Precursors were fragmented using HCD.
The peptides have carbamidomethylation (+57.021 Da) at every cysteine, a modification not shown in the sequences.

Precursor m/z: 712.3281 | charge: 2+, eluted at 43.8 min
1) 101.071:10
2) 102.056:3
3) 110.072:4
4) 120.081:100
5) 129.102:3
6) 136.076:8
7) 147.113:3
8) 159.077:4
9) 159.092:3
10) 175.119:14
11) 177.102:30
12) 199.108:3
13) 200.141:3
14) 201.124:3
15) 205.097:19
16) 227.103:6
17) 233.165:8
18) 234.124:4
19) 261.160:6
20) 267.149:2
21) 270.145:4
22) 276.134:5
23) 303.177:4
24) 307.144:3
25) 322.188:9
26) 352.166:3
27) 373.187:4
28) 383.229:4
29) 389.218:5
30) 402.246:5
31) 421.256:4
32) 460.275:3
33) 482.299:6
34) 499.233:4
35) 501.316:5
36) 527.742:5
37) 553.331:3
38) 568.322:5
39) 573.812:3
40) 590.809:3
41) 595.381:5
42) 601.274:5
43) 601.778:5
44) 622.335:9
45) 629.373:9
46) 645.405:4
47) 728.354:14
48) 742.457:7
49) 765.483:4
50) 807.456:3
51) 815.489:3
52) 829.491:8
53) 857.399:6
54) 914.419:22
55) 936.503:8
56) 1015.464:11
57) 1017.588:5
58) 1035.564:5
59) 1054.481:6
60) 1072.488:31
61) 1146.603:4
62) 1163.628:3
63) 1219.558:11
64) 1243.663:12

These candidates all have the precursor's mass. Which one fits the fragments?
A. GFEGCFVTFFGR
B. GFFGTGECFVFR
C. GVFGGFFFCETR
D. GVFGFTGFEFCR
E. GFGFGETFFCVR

Pick B, GFFGTGECFVFR.

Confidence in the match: 99%
Explained peaks: 175.119 y1 +R, 322.188 y2 +F, 421.256 y3 +V, 568.322 y4 +F, 728.354 y5 +C, 857.399 y6 +E, 914.419 y7 +G, 1015.464 y8 +T, 1072.488 y9 +G, 1219.558 y10 +F, 205.097 b2 +GF, 352.166 b3 +F, 499.233 y8-H2O^2, 1054.481 y9-H2O, 527.742 y9-H2O^2, 601.274 y10-H2O^2, 177.102 a2, 159.077 GT internal, 102.056 imm(E), 120.081 imm(F), 601.778 y10-H2O^2 iso1